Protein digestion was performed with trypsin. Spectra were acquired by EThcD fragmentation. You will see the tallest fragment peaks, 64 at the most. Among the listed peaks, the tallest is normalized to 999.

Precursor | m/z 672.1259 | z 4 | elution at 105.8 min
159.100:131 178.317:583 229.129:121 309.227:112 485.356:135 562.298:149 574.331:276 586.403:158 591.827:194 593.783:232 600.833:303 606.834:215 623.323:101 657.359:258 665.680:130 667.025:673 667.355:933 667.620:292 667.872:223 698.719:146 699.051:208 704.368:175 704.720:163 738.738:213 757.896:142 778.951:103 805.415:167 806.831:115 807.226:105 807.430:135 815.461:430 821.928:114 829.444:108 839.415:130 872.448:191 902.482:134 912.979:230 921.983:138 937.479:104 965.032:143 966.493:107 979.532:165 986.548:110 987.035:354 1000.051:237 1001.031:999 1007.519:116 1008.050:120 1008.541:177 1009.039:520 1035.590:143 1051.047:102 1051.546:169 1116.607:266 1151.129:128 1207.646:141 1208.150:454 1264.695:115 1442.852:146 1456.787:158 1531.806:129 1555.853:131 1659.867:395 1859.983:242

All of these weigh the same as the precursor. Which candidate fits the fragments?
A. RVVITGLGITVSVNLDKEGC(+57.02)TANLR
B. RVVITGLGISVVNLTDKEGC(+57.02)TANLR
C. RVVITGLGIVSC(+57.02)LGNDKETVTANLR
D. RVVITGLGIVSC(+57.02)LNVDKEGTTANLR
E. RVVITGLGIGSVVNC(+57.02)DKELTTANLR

C. Matched b, y, c and z ions per candidate: 11 for A, 11 for B, 15 for C, 12 for D and 12 for E.

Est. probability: 0.98
Peak annotations: 159.100 z1+, 485.356 c4+, 574.331 y5+, 586.403 c5+, 667.620 prec-H2O++++, 667.872 prec-NH3++++, 704.720 b20+++, 778.951 c15++, 839.415 y15++, 937.479 z17++, 965.032 c18++, 1051.047 z20++, 1051.546 z20++ M+1, 1151.129 c22++, 1207.646 z23++, 1208.150 c23++, 1264.695 c24++, 1442.852 c14+